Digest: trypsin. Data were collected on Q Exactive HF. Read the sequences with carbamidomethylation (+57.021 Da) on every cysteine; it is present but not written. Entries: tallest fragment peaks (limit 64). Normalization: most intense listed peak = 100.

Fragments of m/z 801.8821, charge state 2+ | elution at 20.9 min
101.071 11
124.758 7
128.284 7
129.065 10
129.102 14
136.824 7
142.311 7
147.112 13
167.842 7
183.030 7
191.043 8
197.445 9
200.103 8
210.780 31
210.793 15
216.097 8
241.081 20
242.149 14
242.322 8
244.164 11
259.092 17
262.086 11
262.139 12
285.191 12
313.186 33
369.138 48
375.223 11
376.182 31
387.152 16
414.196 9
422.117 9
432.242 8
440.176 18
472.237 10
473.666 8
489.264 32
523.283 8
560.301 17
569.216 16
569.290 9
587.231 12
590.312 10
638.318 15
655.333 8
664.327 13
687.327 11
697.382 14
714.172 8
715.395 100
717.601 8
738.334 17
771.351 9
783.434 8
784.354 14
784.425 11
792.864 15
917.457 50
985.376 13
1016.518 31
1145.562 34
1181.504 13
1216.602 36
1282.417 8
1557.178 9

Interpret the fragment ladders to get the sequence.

Taking the precursor at m/z 801.8821 with its charge of 2+, we get a neutral mass of 1601.750 Da.

Beginning at water plus a proton (19.018), read the y ions from the C-terminus:
y1 147.112: +128.094 = K
y2 262.139: +115.027 = D
y3 375.223: +113.084 = L/I
y ion 715.395: +340.172 = a stretch that the mass alone does not identify
y ion 917.457: +202.062 = perhaps A + M, or D + S (order unknown)
y ion 1016.518: +99.061 = V
y ion 1145.562: +129.044 = E
y ion 1216.602: +71.040 = A
From the end of the y ladder to the whole peptide (MH+): 386.15 = a stretch that the mass alone does not identify

Reading from the N-terminal end, the b series starts at a proton (1.007):
b2 259.092: +258.085 = possibly E + E
b3 387.152: +128.060 = Q
b5 587.231: +200.079 = perhaps A + E (order unknown)

Partial sequence: (258.085 Da)QAEV(202.062 Da)(340.172 Da)LDK. I and L are not distinguished.

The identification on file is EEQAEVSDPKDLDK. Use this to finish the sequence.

EE accounts for the 258.085 gap (calc. 258.085).
SD accounts for the 202.062 gap (calc. 202.059).
PKD accounts for the 340.172 gap (calc. 340.175).
The whole peptide comes to 1601.742 Da, against 1601.750 measured.

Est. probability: 0.99
Fragment ions:
147.112 → y1
262.139 → y2
375.223 → y3
715.395 → y6
917.457 → y8
1016.518 → y9
1145.562 → y10
1216.602 → y11
259.092 → b2
387.152 → b3
587.231 → b5
129.102 → y1-H2O
472.237 → y4-H2O
697.382 → y6-H2O
664.327 → y12-NH3^2
241.081 → b2-H2O
369.138 → b3-H2O
440.176 → b4-H2O
569.216 → b5-H2O
792.864 → p-H2O^2
200.103 → internal-QA
569.290 → internal-PKDLD
101.071 → immonium Q